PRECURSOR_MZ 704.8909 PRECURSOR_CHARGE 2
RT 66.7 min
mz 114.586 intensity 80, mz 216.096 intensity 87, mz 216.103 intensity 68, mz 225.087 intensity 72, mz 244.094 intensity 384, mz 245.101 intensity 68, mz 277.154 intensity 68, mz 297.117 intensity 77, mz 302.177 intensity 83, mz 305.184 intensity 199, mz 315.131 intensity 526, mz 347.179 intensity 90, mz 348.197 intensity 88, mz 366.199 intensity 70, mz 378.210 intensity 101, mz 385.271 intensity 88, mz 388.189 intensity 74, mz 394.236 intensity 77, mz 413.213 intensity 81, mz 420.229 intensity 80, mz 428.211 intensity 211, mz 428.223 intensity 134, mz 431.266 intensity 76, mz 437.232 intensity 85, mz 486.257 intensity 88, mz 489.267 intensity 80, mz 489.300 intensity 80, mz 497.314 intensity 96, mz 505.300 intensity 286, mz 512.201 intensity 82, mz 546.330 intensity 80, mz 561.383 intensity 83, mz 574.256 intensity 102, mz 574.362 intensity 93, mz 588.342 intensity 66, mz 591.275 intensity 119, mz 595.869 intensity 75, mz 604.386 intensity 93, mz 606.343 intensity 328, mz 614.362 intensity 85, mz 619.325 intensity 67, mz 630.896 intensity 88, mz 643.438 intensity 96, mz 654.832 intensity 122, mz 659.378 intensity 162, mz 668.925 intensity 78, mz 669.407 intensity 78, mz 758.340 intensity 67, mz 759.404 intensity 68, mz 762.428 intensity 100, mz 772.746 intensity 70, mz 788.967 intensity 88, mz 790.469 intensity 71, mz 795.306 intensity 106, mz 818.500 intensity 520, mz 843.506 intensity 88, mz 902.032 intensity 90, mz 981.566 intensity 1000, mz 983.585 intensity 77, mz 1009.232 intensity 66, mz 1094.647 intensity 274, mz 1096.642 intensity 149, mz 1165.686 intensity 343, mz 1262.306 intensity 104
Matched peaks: 305.18 [y3 +ASK], 505.30 [y5 +SL], 606.34 [y6 +T], 818.50 [y8 +LV], 981.57 [y9 +Y], 1094.65 [y10 +I], 1165.69 [y11 +A], 244.09 [b2 +[+57.0215]-DA], 315.13 [b3 +A], 428.21 [b4 +I], 591.28 [b5 +Y], 588.34 [y6-H2O], 297.12 [b3-H2O], 216.10 [a2], 277.15 [int(IY)]
ID: [+57.0215]-DAAIYLVTSLASK
How sure: fair, 65%
Lower-ranked matches: D[+57.0215]AAIYLVTSLASK [speculative, 5%]

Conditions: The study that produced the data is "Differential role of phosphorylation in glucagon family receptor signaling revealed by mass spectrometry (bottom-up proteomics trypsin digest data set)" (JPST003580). Biological source: Homo sapiens. Conditions of this sample: strain: FreeStyle 293-F; material: cells; treatment: vehicle (DMSO); time: 10 min. Enzyme used for proteolysis: trypsin.